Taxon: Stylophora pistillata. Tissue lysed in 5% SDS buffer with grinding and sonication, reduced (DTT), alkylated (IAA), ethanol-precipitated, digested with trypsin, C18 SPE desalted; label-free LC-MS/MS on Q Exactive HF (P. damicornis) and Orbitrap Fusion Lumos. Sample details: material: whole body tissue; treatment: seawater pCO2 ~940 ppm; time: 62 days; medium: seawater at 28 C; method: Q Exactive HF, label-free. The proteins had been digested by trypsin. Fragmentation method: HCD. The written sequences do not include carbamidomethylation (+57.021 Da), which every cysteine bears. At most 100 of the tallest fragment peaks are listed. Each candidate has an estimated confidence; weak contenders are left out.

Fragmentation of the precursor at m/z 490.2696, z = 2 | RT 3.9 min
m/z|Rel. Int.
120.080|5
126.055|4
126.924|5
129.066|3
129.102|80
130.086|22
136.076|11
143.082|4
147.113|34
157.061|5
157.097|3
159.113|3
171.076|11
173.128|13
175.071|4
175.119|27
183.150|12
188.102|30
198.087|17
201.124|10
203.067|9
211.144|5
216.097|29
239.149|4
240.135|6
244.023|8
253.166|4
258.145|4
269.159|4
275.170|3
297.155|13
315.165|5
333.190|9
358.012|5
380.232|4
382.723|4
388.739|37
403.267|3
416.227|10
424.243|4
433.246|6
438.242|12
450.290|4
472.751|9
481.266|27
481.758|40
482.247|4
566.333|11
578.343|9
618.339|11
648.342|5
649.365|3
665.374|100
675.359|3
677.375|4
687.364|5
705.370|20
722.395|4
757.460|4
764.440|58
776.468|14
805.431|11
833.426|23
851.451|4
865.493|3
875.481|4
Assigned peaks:
| m/z | ion |
|---|---|
| 175.119 | y1 |
| 450.290 | y3 |
| 578.343 | y4 |
| 665.374 | y5 |
| 333.190 | y5++ |
| 764.440 | y6 |
| 382.723 | y6++ |
| 865.493 | y7 |
| 433.246 | y7++ |
| 216.097 | b2 |
| 315.165 | b3 |
| 805.431 | b7 |
| 648.342 | y5-NH3 |
| 424.243 | y7-H2O++ |
| 198.087 | b2-H2O |
| 297.155 | b3-H2O |
| 188.102 | a2 |
| 481.266 | parent-H2O++ |
| 481.758 | parent-NH3++ |
| 173.128 | int(TV-CO) |
| 201.124 | int(TV) |
| 120.080 | imm(F) |
Assignment: NTVSQFKR
Confidence in the match: 0.98
Next best: -
Modified residues: none
Precursor mass error: -0.0 ppm
Backbone bonds with an ion: 6 of 7
Taxon: Stylophora pistillata
Precursor neutral mass: 978.525 Da
Order not fixed by the main ion series: F6-K7